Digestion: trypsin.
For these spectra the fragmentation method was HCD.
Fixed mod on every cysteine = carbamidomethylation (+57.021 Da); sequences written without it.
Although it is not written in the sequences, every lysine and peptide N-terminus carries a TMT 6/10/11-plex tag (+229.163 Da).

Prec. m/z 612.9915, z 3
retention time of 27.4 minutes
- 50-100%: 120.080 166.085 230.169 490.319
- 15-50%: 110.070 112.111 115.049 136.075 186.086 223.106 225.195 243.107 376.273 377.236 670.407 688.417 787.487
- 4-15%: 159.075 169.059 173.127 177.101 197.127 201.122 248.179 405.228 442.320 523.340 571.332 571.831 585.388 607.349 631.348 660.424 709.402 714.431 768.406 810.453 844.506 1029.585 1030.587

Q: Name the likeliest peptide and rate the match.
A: FLPTVGGQLESAGQGF
Probability: 0.99

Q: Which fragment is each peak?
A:
ion	m/z
GG internal	115.049
F immonium	120.080
SA internal	159.075
y1	166.085
TV-CO internal	173.127
GQ internal	186.086
TV internal	201.122
y2	223.106
intact tag	230.169
GGQ internal	243.107
b1	377.236
b2	490.319
a4	660.424
b4-H2O	670.407
b4	688.417
b5	787.487
b6	844.506
b8	1029.585